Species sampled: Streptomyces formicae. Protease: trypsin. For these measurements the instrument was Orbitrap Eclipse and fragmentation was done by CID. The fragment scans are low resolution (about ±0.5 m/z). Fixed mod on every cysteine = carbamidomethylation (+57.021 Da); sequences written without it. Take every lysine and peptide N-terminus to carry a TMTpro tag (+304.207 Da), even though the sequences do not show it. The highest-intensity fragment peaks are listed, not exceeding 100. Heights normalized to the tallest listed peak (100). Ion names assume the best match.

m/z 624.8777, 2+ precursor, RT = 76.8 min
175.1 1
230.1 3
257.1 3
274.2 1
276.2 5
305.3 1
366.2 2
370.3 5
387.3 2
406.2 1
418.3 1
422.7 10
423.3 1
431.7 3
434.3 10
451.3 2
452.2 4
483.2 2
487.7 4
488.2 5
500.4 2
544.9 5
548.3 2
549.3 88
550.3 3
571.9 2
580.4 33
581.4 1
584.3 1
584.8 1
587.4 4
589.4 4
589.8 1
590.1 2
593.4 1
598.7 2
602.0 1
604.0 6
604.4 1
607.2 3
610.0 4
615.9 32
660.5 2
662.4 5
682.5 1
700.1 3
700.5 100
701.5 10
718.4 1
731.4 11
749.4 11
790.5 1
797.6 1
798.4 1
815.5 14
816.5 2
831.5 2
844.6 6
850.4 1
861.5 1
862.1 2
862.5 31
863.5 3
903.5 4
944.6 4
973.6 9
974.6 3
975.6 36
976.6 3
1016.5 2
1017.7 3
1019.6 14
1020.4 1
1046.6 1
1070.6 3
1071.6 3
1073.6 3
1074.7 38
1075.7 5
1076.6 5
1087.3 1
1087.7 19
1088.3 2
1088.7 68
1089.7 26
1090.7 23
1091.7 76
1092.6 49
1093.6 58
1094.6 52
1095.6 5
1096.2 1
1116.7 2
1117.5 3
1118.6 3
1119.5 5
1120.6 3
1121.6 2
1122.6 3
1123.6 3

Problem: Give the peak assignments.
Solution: {"274.2": "y2", "387.3": "y3", "500.4": "y4", "587.4": "y5", "700.5": "y6", "815.5": "y7", "434.3": "b1", "549.3": "b2", "662.4": "b3", "749.4": "b4", "862.5": "b5", "975.6": "b6", "1074.7": "b7", "257.1": "y2-NH3", "370.3": "y3-NH3", "731.4": "b4-H2O", "844.6": "b5-H2O", "615.9": "parent-H2O(2+)", "550.3": "b2 isotope", "701.5": "y6 isotope", "816.5": "y7 isotope", "863.5": "b5 isotope", "976.6": "b6 isotope", "1075.7": "b7 isotope"}

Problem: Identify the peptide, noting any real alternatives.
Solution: EDLSLLVR [confident]

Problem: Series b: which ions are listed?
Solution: b1, b2, b3, b4, b5, b6 and b7.

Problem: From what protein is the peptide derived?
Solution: Uncharacterized protein (KY5_4965, A0A291QEV2), residues 27 to 34.

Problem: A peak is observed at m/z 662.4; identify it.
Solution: For m/z 662.4, the assignment is b3: the first 3 residues (EDL), charge 1+.